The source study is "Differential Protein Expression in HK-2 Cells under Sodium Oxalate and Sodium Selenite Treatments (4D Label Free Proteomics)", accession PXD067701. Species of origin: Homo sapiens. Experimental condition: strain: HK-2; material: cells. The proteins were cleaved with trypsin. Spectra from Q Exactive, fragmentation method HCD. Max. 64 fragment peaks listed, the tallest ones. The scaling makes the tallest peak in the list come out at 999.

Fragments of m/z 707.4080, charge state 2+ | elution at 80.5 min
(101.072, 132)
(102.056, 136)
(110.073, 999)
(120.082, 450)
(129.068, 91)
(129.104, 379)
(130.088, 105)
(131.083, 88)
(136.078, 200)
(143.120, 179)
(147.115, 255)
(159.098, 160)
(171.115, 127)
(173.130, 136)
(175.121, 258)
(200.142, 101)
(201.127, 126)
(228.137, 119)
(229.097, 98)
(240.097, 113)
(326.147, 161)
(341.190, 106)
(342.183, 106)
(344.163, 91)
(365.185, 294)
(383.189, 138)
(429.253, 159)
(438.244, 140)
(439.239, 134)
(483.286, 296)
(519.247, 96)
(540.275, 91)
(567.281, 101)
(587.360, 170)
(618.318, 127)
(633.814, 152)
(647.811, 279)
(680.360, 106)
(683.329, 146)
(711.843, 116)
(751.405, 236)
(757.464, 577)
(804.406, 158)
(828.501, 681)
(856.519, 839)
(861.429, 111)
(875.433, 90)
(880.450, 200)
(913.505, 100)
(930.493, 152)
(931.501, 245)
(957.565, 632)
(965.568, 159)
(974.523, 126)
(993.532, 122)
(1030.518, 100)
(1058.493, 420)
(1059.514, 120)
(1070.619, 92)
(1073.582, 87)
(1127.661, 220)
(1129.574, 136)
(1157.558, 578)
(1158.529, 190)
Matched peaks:
m/z 101.072: a2
m/z 129.068: b2
m/z 175.121: y1
m/z 326.147: b5-H2O
m/z 344.163: b5
m/z 439.239: b6-H2O
m/z 540.275: b7-H2O
m/z 856.519: y7
m/z 957.565: y8
m/z 1127.661: y10
Suggested sequence: AGGTGITPMLQVIR - 0.90
PTMs: none
Formula: C61H108N18O18S
Precursor error: +14.5 ppm
Explained intensity: 19%
Cleavages seen: 6 of 13
Protein match: NADH-cytochrome b5 reductase 3 (CYB5R3, P00387)
Location: 179-192
Protein's organism: Homo sapiens
Precursor neutral mass: 1412.801 Da
Termini: one end was not made by the enzyme
Order not shown by the fragments: A1-G2, G3-T4, P8-I13